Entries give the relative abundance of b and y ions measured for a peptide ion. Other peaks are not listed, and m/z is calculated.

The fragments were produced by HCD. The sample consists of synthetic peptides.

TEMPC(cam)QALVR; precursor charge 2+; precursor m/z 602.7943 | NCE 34
[175.119,14%] (y1)
[231.098,61%] (b2)
[274.187,3%] (y2)
[362.138,2%] (b3)
[373.703,2%] (y6^2)
[387.271,2%] (y3)
[422.229,40%] (y7^2)
[458.309,6%] (y4)
[459.191,1%] (b4)
[487.749,7%] (y8^2)
[586.367,10%] (y5)
[746.398,20%] (y6)
[843.451,100%] (y7)
[974.491,24%] (y8)
[1103.534,1%] (y9)

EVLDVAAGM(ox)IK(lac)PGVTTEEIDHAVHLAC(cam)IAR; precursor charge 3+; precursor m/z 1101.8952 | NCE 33
[175.119,57%] (y1)
[229.118,100%] (b2)
[246.156,10%] (y2)
[457.229,38%] (b4)

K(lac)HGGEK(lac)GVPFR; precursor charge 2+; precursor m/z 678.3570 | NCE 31
[175.119,29%] (y1)
[322.187,1%] (y2)
[338.182,100%] (b2)
[395.204,17%] (b3)
[419.240,34%] (y3)
[452.225,8%] (b4)
[509.769,3%] (y9^2)
[517.767,1%] (b9^2)
[575.330,12%] (y5)
[578.299,54%] (y10^2)
[581.268,7%] (b5)
[775.446,17%] (y6)
[781.384,4%] (b6)
[838.405,5%] (b7)
[937.474,19%] (b8)
[961.510,11%] (y8)
[1018.532,92%] (y9)
[1155.591,7%] (y10)
[1181.595,1%] (b10)

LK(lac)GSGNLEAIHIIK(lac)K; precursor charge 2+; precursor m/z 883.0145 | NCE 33
[147.113,14%] (y1)
[314.207,73%] (b2)
[347.229,56%] (y2)
[371.229,29%] (b3)
[460.313,42%] (y3)
[573.397,19%] (y4)
[596.820,6%] (b11^2)
[629.325,5%] (b6)
[653.362,5%] (b12^2)
[710.456,52%] (y5)
[726.414,11%] (y13^2)
[823.540,15%] (y6)
[826.473,22%] (y14^2)
[894.577,27%] (y7)
[942.489,5%] (b9)
[1023.620,30%] (y8)
[1055.573,5%] (b10)
[1136.704,17%] (y9)
[1192.632,20%] (b11)
[1250.747,9%] (y10)
[1305.716,40%] (b12)
[1307.768,20%] (y11)
[1394.800,20%] (y12)
[1418.800,10%] (b13)
[1451.822,100%] (y13)

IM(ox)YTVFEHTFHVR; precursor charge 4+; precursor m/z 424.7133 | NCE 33
[175.119,58%] (y1)
[206.127,9%] (y3^2)
[261.127,43%] (b2)
[266.145,6%] (y6^3)
[274.187,26%] (y2)
[279.661,3%] (y4^2)
[309.159,4%] (y7^3)
[330.185,6%] (y5^2)
[358.182,4%] (y8^3)
[398.714,49%] (y6^2)
[411.246,38%] (y3)
[424.190,15%] (b3)
[463.236,13%] (y7^2)
[525.238,12%] (b4)
[536.770,36%] (y8^2)
[558.315,65%] (y4)
[586.304,9%] (y9^2)
[636.828,7%] (y10^2)
[659.362,100%] (y5)
[796.421,48%] (y6)
[925.464,21%] (y7)
[1072.532,24%] (y8)

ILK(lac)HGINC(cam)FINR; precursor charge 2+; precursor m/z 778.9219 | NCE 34
[175.119,84%] (y1)
[227.175,27%] (b2)
[289.162,37%] (y2)
[402.246,25%] (y3)
[427.292,100%] (b3)
[549.314,22%] (y4)
[564.350,20%] (b4)
[621.372,34%] (b5)
[734.456,12%] (b6)
[993.493,69%] (y8)

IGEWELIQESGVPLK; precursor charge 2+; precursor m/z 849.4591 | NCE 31
[147.113,48%] (y1)
[171.113,20%] (b2)
[260.197,11%] (y2)
[300.155,26%] (b3)
[357.250,100%] (y3)
[456.318,6%] (y4)
[486.235,12%] (b4)
[513.340,5%] (y5)
[600.372,14%] (y6)
[615.277,25%] (b5)
[699.885,2%] (y12^2)
[729.414,17%] (y7)
[841.445,15%] (b7)
[857.473,21%] (y8)
[969.504,1%] (b8)
[970.557,32%] (y9)
[1212.683,44%] (y11)
[1242.600,2%] (b11)
[1398.763,5%] (y12)
[1527.805,1%] (y13)
[1584.827,3%] (y14)

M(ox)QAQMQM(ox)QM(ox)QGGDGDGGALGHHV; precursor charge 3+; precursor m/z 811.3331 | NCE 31
[255.145,65%] (y2)
[276.101,100%] (b2)
[281.658,7%] (y5^2)
[345.688,10%] (y7^2)
[347.138,69%] (b3)
[374.198,14%] (y8^2)
[392.204,12%] (y3)
[449.226,44%] (y4)
[460.223,56%] (y10^2)
[475.197,48%] (b4)
[562.310,31%] (y5)
[574.758,3%] (y13^2)
[606.237,36%] (b5)
[633.347,4%] (y6)
[734.296,50%] (b6)
[776.334,3%] (y16^2)
[849.852,17%] (y17^2)
[862.417,13%] (y9)
[881.331,6%] (b7)
[919.438,46%] (y10)
[1009.390,8%] (b8)
[1034.465,41%] (y11)
[1043.430,1%] (y20^2)
[1078.949,4%] (y21^2)
[1091.486,36%] (y12)
[1148.508,85%] (y13)
[1276.567,5%] (y14)